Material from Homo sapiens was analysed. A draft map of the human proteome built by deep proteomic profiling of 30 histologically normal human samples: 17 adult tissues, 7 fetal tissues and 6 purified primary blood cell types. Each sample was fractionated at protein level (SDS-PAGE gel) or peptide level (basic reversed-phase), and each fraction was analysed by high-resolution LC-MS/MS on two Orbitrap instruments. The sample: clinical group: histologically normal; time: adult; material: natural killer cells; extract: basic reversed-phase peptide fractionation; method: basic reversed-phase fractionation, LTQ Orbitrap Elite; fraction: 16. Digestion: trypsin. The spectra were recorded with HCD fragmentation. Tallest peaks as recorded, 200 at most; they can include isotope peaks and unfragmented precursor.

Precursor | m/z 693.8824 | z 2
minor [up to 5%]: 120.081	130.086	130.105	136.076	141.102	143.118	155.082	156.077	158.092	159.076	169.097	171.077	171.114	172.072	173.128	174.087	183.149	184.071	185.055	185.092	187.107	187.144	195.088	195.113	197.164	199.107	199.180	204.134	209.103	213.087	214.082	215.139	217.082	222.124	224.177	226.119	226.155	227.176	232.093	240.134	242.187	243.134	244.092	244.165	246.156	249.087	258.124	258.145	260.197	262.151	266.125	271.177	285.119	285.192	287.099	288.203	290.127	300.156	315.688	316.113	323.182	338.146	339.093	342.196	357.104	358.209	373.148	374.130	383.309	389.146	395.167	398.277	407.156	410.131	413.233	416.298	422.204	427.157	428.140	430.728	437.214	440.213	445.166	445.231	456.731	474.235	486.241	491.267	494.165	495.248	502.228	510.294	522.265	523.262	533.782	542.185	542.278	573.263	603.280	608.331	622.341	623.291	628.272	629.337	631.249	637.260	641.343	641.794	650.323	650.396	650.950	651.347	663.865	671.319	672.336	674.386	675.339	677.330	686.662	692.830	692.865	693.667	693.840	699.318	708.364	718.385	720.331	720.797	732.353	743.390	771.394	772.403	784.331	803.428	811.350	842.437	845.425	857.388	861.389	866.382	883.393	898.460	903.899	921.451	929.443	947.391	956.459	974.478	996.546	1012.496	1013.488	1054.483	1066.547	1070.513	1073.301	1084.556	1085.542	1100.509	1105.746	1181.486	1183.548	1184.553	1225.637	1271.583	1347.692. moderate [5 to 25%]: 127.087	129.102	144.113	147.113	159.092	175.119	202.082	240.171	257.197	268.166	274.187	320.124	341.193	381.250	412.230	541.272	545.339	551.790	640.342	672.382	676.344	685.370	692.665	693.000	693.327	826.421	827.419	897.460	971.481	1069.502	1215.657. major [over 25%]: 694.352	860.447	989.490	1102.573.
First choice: [Carbamyl]-KLLEGEEERLK
Certainty: 99%
Runners-up: none
Mass error: -0.9 ppm; Explained intensity: 31%; Cleavages seen: 10 of 10; Stretches of unproven order: none
Assigned peaks: y1-18 (129.102); y1-17 (130.086); y1-18 M+1 (130.105); a1 (144.113); y1 (147.113); LL-28 internal (199.180); LE-28 internal (215.139); LL internal (227.176); y2-18 (242.187); LE internal (243.134); a2 (257.197); y2 (260.197); b2-17 (268.166); b2 (285.192); LEG internal (300.156); EGE internal (316.113); b3-17 (381.250); b3 (398.277); y3 (416.298); y7^2+ (430.728); b8^2+ (486.241); y8^2+ (495.248); b4-17 (510.294); y4 (545.339); y9^2+ (551.790); y10^2+ (608.331); y5 (674.386); parent-17^2+ (685.370); y6 (803.428); y7 (860.447); y8 (989.490); y9-18 (1084.556); y9-17 (1085.542); y9 (1102.573); y10 (1215.657)